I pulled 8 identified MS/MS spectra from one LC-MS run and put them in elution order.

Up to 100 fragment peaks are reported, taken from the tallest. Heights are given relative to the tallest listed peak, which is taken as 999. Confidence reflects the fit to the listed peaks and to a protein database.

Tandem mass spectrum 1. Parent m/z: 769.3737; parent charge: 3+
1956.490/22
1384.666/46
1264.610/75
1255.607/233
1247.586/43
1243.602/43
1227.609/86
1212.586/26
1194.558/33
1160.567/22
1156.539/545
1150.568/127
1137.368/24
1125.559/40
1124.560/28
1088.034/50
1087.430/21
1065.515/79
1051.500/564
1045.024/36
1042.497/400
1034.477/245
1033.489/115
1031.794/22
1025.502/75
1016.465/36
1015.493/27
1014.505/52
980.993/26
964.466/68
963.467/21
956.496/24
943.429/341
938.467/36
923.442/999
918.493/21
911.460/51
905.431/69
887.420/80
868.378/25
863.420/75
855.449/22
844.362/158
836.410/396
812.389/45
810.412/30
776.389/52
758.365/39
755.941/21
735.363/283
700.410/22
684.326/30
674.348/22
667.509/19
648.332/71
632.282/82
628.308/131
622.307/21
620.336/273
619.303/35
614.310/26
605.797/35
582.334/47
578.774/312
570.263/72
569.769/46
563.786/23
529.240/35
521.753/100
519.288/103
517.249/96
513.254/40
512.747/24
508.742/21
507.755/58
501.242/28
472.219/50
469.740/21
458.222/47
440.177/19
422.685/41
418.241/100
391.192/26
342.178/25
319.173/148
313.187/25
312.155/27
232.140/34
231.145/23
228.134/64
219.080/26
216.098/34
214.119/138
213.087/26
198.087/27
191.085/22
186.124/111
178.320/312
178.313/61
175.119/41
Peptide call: MSQERPDVVNVQSTDTTVSGR
Confidence in the match: very high
Elemental formula: C92H156N30O37S
Calculated mass: 2305.0968 Da
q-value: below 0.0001
Observed mass: 2305.099 Da
Peak annotations:
y1: 175.119
y2: 232.140
y3: 319.173
y4: 418.241
y5: 519.288
y6: 620.336
y7: 735.363
y8: 836.410
y9: 923.442
y10: 1051.500
y11: 1150.568
y12: 1264.610
y20²⁺: 1088.034
b2: 219.080
b5: 632.282
b7: 844.362
b7²⁺: 422.685
b8: 943.429
b8²⁺: 472.219
b9: 1042.497
b9²⁺: 521.753
b10: 1156.539
b10²⁺: 578.774
b11: 1255.607
b11²⁺: 628.308
y9-H2O: 905.431
y10-H2O: 1033.489
y10-NH3: 1034.477
y10-H2O²⁺: 517.249
y12-NH3: 1247.586
b9-H2O²⁺: 512.747
b10-H2O²⁺: 569.769
b10-NH3²⁺: 570.263
b11-H2O²⁺: 619.303
a2: 191.085
a9: 1014.505
a11: 1227.609
int(VN-CO): 186.124
int(SQ-H2O): 198.087
int(PD): 213.087
int(VN): 214.119
int(SQ): 216.098
int(VQ): 228.134
int(PDV): 312.155
int(VVN): 313.187
int(NVQ): 342.178
int(SQER): 501.242

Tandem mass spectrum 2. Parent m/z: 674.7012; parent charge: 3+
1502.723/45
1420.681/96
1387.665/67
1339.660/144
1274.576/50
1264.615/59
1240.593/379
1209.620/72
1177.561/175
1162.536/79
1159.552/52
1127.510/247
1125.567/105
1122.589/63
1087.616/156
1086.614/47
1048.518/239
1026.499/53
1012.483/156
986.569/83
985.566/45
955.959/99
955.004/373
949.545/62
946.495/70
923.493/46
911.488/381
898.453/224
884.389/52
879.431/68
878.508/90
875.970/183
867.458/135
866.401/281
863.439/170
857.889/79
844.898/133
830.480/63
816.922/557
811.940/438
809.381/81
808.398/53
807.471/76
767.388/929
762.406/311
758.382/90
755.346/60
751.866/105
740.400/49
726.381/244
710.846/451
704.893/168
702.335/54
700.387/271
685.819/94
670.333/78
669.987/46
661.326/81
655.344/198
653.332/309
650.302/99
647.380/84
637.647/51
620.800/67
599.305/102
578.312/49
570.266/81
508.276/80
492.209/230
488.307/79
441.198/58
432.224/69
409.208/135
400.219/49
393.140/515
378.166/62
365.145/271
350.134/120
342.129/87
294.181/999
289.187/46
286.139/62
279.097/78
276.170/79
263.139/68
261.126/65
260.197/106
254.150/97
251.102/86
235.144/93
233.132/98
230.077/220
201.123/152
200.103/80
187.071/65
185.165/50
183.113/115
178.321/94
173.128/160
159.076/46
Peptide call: LSAQVDDRPLNIPDEVLK
Confidence in the match: very high
Elemental formula: C88H148N24O30
Calculated mass: 2021.0793 Da
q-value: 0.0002
Observed mass: 2021.082 Da
Peak annotations:
y2: 260.197
y4: 488.307
y6: 700.387
y11²⁺: 647.380
y12²⁺: 704.893
y13²⁺: 762.406
y14²⁺: 811.940
y15²⁺: 875.970
y16²⁺: 911.488
y17²⁺: 955.004
b2: 201.123
b4: 400.219
b11: 1209.620
y15-NH3²⁺: 867.458
y17-NH3²⁺: 946.495
b2-H2O: 183.113
b3-H2O: 254.150
a2: 173.128
int(PDE): 342.129
int(PDEV): 441.198

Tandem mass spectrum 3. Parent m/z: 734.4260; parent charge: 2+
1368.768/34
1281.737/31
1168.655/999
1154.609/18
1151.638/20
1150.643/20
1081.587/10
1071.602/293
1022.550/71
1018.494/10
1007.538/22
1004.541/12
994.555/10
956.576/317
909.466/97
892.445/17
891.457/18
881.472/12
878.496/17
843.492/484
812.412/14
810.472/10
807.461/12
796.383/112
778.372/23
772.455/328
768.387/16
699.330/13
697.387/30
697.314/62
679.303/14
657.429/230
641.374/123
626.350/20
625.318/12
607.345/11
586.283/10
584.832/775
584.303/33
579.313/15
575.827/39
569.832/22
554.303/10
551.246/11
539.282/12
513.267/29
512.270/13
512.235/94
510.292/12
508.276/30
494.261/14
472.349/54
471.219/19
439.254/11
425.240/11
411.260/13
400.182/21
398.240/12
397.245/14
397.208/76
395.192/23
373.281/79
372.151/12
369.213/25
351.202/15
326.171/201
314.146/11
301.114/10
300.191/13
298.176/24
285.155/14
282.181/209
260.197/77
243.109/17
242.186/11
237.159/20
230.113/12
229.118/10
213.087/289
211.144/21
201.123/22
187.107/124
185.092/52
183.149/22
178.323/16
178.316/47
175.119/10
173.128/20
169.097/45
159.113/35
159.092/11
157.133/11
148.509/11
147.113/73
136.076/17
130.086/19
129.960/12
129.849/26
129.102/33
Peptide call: VSLPDLADGQVLLK
Confidence in the match: very high
Elemental formula: C66H114N16O21
Calculated mass: 1466.8344 Da
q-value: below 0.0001
Observed mass: 1466.837 Da
Peak annotations:
y1: 147.113
y2: 260.197
y3: 373.281
y4: 472.349
y6: 657.429
y7: 772.455
y8: 843.492
y9: 956.576
y10: 1071.602
y11: 1168.655
y11²⁺: 584.832
y12: 1281.737
y12²⁺: 641.374
y13: 1368.768
b2: 187.107
b3: 300.191
b4: 397.245
b5: 512.270
y1-H2O: 129.102
y1-NH3: 130.086
y2-H2O: 242.186
y11-H2O: 1150.643
y11-NH3: 1151.638
y11-H2O²⁺: 575.827
b2-H2O: 169.097
b3-H2O: 282.181
b5-H2O: 494.261
b6-H2O: 607.345
a2: 159.113
int(SL-CO): 173.128
int(LP-CO): 183.149
int(PD-CO): 185.092
int(SL): 201.123
int(LP): 211.144
int(PD): 213.087
int(DL): 229.118
int(GQV): 285.155
int(SLP): 298.176
int(DGQ): 301.114
int(LPD): 326.171
int(ADGQ): 372.151
int(PDLA): 397.208
int(GQVL): 398.240
int(DGQV): 400.182
int(LPDL): 439.254
int(PDLAD): 512.235

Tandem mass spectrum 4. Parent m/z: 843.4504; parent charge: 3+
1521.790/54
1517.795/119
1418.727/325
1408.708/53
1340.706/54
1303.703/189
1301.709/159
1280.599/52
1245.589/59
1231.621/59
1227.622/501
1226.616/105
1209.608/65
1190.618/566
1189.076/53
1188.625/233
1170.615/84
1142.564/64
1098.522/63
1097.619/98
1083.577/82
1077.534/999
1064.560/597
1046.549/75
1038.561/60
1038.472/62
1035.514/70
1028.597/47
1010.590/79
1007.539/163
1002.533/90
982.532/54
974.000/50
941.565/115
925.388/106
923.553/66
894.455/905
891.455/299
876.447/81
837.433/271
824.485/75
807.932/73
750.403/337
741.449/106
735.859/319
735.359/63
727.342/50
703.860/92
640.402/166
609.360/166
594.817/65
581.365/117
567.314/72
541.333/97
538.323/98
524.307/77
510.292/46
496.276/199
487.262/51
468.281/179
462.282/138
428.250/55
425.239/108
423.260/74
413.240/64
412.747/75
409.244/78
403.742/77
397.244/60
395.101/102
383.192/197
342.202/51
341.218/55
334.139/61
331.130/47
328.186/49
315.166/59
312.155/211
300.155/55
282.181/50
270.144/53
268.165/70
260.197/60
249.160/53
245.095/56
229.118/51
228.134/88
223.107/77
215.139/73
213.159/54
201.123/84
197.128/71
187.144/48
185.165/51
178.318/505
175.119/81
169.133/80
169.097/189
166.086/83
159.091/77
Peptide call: KDAIIVTTVSC(cam)IYGLGSPETYLK
Confidence in the match: very high
Elemental formula: C114H186N26O36S
Calculated mass: 2527.3244 Da
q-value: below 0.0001
Observed mass: 2527.329 Da
Peak annotations:
y2: 260.197
y3: 423.260
y4: 524.307
y6: 750.403
y7: 837.433
y8: 894.455
y9: 1007.539
y10: 1064.560
y11: 1227.622
y12: 1340.706
b3: 315.166
b4: 428.250
b5: 541.333
b6: 640.402
b7: 741.449
b9: 941.565
b10: 1028.597
b11: 1188.625
b11²⁺: 594.817
b12: 1301.709
b14: 1521.790
y8-H2O: 876.447
y10-H2O: 1046.549
y11-H2O: 1209.608
b8-H2O: 824.485
b8-H2O²⁺: 412.747
b8-NH3²⁺: 413.240
b9-H2O: 923.553
b9-H2O²⁺: 462.282
b10-H2O: 1010.590
b11-H2O: 1170.615
int(GLG): 228.134
int(DAI): 300.155

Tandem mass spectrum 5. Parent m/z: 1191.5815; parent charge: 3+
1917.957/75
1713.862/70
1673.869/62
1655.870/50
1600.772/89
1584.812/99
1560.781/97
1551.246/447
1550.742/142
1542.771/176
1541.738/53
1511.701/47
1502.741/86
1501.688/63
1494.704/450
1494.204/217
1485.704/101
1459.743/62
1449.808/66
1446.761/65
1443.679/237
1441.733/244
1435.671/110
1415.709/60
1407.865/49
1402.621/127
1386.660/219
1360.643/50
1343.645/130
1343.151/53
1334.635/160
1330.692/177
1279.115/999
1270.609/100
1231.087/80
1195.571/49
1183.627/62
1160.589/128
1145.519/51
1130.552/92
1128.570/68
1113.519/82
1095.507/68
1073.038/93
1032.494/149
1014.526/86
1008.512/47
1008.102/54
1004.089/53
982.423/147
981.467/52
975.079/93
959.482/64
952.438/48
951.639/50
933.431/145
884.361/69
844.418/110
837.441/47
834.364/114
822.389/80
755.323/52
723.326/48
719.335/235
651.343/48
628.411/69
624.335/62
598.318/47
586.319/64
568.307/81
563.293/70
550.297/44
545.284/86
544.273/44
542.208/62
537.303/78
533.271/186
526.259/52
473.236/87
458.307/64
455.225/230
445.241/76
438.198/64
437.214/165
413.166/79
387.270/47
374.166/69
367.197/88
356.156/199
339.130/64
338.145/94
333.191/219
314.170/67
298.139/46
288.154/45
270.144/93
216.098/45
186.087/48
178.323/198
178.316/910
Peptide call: ANSTVLTNSQPAEDEVNELTEGLKVVDADAEWK
Confidence in the match: very high
Elemental formula: C152H242N40O59
Calculated mass: 3571.7166 Da
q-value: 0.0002
Observed mass: 3571.723 Da
Peak annotations:
y2: 333.191
y4: 533.271
y6: 719.335
y7: 834.364
y8: 933.431
y9: 1032.494
y10: 1160.589
y12: 1330.692
y13: 1459.743
y14: 1560.781
y15: 1673.869
y15²⁺: 837.441
y18²⁺: 1008.512
y19²⁺: 1073.038
y20²⁺: 1130.552
y23²⁺: 1279.115
y24²⁺: 1343.151
y25²⁺: 1386.660
y26²⁺: 1443.679
y27²⁺: 1494.204
y28²⁺: 1550.742
b2: 186.087
b4: 374.166
b5: 473.236
b6: 586.319
y13-H2O: 1441.733
y14-H2O: 1542.771
y15-H2O: 1655.870
y23-NH3²⁺: 1270.609
y24-NH3²⁺: 1334.635
y27-NH3²⁺: 1485.704
y28-H2O²⁺: 1541.738
b4-H2O: 356.156
b5-H2O: 455.225
b6-H2O: 568.307
a5: 445.241
int(TN): 216.098
int(STV-H2O): 270.144
int(STV): 288.154
int(PAE): 298.139
int(VVD): 314.170
int(PAED): 413.166
int(PAEDE): 542.208
y24²⁺ M+1: 1343.645
y27²⁺ M+1: 1494.704
y28²⁺ M+1: 1551.246

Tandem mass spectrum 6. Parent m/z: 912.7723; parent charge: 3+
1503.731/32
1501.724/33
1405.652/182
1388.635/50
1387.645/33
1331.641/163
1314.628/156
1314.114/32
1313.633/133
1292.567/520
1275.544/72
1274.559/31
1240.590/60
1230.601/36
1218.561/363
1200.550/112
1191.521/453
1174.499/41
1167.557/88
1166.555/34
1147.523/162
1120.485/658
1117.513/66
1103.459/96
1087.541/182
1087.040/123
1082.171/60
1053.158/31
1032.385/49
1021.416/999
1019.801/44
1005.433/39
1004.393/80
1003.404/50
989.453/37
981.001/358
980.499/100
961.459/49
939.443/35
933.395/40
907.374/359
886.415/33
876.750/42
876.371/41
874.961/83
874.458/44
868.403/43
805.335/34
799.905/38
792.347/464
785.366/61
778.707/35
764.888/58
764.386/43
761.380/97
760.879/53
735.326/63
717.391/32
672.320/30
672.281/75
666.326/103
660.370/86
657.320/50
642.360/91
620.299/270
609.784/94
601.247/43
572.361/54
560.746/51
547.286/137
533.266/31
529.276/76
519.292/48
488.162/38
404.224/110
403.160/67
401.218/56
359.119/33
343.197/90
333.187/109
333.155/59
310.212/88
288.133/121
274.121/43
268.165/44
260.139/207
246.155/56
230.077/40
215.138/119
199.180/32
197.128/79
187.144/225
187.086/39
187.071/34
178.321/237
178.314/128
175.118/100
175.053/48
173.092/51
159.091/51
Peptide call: TIQGFLGDEGEALLTAVNDGDSEASAR
Confidence in the match: very high
Elemental formula: C114H182N32O46
Calculated mass: 2735.2886 Da
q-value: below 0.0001
Observed mass: 2735.295 Da
Peak annotations:
y1: 175.118
y2: 246.155
y3: 333.187
y4: 404.224
y5: 533.266
y6: 620.299
y7: 735.326
y8: 792.347
y9: 907.374
y10: 1021.416
y11: 1120.485
y11²⁺: 560.746
y12: 1191.521
y13: 1292.567
y14: 1405.652
b2: 215.138
b3: 343.197
b5: 547.286
b6: 660.370
b7: 717.391
b9: 961.459
b11: 1147.523
b12: 1218.561
b13: 1331.641
y10-H2O: 1003.404
y10-NH3: 1004.393
y11-NH3: 1103.459
y12-NH3: 1174.499
y13-H2O: 1274.559
y13-NH3: 1275.544
y14-H2O: 1387.645
y14-NH3: 1388.635
b2-H2O: 197.128
b5-H2O: 529.276
b6-H2O: 642.360
b12-H2O: 1200.550
b13-H2O: 1313.633
b13-NH3: 1314.628
a2: 187.144
a5: 519.292
int(TA): 173.092
int(EG): 187.071
int(ND): 230.077
int(QGF): 333.155
int(GDEG): 359.119

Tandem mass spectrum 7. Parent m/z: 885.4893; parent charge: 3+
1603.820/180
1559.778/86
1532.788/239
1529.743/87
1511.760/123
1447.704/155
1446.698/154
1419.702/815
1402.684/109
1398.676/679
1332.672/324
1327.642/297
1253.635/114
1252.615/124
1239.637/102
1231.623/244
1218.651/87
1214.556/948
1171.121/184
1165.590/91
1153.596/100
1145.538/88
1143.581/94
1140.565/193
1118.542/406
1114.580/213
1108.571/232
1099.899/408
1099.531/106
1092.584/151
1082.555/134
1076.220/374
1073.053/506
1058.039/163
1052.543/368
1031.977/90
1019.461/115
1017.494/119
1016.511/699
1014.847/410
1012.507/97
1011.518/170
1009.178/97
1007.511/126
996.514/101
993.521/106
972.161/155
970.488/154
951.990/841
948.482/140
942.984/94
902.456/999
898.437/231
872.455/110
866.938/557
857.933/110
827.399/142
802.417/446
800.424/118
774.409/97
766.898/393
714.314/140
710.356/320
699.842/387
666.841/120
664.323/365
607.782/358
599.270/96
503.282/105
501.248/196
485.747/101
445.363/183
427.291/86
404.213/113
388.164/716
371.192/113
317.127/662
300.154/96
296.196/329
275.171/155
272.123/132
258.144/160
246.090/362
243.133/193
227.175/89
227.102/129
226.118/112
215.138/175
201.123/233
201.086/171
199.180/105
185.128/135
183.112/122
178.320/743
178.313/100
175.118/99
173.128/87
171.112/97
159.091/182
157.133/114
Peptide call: VTILLEELLALGHSGAEYDAWLIK
Confidence in the match: high
Elemental formula: C124H196N28O36
Calculated mass: 2653.4367 Da
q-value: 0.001
Observed mass: 2653.446 Da
Peak annotations:
y9: 1108.571
y10: 1165.590
y11: 1252.615
y13: 1446.698
y14: 1559.778
y16²⁺: 872.455
y18²⁺: 993.521
y19²⁺: 1058.039
y20²⁺: 1114.580
y21²⁺: 1171.121
b2: 201.123
b4: 427.291
y22-H2O²⁺: 1218.651
b2-H2O: 183.112
b3-H2O: 296.196
a2: 173.128
imm. W: 159.091
y13 M+1: 1447.704

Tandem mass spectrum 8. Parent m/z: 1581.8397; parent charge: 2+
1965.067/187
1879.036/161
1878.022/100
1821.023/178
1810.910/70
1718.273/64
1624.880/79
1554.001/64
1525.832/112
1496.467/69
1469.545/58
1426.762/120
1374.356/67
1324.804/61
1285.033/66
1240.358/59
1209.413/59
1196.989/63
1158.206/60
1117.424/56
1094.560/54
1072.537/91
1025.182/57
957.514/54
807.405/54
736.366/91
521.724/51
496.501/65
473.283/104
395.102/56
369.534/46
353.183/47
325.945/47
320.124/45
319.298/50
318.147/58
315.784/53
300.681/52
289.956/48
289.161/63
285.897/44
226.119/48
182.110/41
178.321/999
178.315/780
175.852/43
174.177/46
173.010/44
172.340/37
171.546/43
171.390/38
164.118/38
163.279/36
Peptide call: GFFGDLVAFMISGPVVVQVLEGENAIALNR
Confidence in the match: high
Elemental formula: C145H228N36O41S
Calculated mass: 3161.6583 Da
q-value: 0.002
Observed mass: 3161.665 Da
Peak annotations:
y2: 289.161
y4: 473.283
y9: 957.514
y13: 1426.762
y14: 1525.832
y17: 1821.023
y19: 1965.067
b7: 736.366
b8: 807.405
int(FGD): 320.124

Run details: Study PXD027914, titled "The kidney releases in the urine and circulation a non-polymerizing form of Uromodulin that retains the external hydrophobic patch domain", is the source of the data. Experimental condition: organism: Homo sapiens; method: Orbitrap Fusion Lumos, trypsin digest, EThcD. Proteins were proteolysed with trypsin. Fragmentation mode: HCD.